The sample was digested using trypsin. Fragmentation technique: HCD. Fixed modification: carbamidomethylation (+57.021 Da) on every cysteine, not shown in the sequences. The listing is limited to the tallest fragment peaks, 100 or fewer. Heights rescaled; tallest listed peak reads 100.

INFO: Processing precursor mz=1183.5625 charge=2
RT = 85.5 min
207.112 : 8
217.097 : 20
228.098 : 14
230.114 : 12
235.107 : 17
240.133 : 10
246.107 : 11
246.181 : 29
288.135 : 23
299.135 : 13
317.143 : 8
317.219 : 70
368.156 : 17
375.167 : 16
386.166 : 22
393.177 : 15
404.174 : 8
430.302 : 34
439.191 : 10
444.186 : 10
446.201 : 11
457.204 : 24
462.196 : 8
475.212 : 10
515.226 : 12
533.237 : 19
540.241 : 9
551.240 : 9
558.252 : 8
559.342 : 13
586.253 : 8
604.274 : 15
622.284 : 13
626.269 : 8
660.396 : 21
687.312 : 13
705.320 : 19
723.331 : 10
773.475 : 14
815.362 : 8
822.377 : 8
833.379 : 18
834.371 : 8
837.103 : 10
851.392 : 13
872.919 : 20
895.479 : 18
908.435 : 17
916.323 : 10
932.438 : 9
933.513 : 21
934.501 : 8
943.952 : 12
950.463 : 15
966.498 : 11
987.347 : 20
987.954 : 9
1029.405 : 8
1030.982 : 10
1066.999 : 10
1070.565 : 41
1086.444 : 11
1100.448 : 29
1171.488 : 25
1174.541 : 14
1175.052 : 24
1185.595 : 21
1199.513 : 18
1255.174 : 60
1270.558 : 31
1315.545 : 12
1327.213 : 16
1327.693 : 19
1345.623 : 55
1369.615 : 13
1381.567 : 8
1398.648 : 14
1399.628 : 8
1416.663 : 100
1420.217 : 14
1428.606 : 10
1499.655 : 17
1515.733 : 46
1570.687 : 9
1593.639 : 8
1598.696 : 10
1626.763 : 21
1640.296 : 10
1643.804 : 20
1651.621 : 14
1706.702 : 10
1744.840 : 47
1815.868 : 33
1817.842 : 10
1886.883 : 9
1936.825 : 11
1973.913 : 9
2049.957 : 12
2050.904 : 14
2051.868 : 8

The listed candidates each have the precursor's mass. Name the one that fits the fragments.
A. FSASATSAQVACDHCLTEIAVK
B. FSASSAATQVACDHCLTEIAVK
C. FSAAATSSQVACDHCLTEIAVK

FSASSAATQVACDHCLTEIAVK, labeled B.

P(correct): 99%
Fragment matches: 207.112 [a2], 217.097 [b2-H2O], 228.098 [SAS-H2O internal], 230.114 [TQ internal], 235.107 [b2], 246.107 [SAS internal], 246.181 [y2], 288.135 [b3-H2O], 317.143 [ASSA internal], 317.219 [y3], 375.167 [b4-H2O], 393.177 [b4], 430.302 [y4], 462.196 [b5-H2O], 533.237 [b6-H2O], 551.240 [b6], 559.342 [y5], 604.274 [b7-H2O], 622.284 [b7], 660.396 [y6], 705.320 [b8-H2O], 723.331 [b8], 773.475 [y7], 833.379 [b9-H2O], 834.371 [b9-NH3], 851.392 [b9], 872.919 [y15++], 908.435 [y16++], 932.438 [b10-H2O], 933.513 [y8], 943.952 [y17++], 950.463 [b10], 1030.982 [y19++], 1070.565 [y9], 1174.541 [precursor-H2O++], 1175.052 [precursor-NH3++], 1185.595 [y10], 1345.623 [y11], 1398.648 [y12-H2O], 1399.628 [y12-NH3], 1416.663 [y12], 1515.733 [y13], 1593.639 [b15], 1626.763 [y14-NH3], 1643.804 [y14], 1706.702 [b16], 1744.840 [y15], 1815.868 [y16], 1886.883 [y17], 1936.825 [b18], 1973.913 [y18]